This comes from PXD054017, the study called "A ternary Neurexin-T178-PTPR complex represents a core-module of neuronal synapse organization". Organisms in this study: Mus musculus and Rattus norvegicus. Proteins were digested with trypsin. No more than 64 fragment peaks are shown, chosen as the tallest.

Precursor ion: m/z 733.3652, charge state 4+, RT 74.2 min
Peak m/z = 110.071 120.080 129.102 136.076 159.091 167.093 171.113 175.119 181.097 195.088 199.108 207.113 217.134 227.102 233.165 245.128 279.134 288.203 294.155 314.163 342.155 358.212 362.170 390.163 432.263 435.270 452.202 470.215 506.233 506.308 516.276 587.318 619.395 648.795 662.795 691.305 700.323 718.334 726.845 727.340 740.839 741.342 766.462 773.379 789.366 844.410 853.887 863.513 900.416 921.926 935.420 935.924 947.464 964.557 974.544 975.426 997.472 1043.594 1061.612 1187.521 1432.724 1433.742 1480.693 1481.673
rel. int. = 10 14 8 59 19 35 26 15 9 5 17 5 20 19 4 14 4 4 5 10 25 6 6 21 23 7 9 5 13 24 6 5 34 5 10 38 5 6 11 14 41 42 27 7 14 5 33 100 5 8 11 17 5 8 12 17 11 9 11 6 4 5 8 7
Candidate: H[+57.0215]FQFTAWPDHGVPEYPTPFLAFLR
Estimated probability: 80%
Alternative assignments: [+57.0215]-HFQFTAWPDHGVPEYPTPFLAFLR (prob. 10%)
Too few site-determining ions to place the modification firmly.
Neutral mass: 2929.432 Da
Ion assignments under the best match: y1+ 175.12, y2+ 288.20, y3+ 435.27, y4+ 506.31, y5+ 619.40, y6+ 766.46, y7+ 863.51, y7++ 432.26, y8+ 964.56, y9+ 1061.61, b2+ 342.16, b3+ 470.22, b5+ 718.33, b6+ 789.37, b9+ 1187.52, b10++ 662.80, b11++ 691.31, b12++ 740.84, b14++ 853.89, b15++ 935.42, y9-H2O+ 1043.59, y12-NH3+ 1433.74, b3-H2O+ 452.20, b5-H2O+ 700.32, b16-NH3++ 975.43, a1+ 167.09, a2+ 314.16, PT-CO internal 171.11, PT-H2O internal 181.10, HG internal 195.09, PT internal 199.11, PF-CO internal 217.13, PE internal 227.10, PF internal 245.13, HGV internal 294.16, PFL internal 358.21, YPT internal 362.17, PEY internal 390.16, PDHGV internal 506.23, Imm-H 110.07, Imm-F 120.08, Imm-Y 136.08, Imm-W 159.09, b12++ isotope 741.34, b15++ isotope 935.92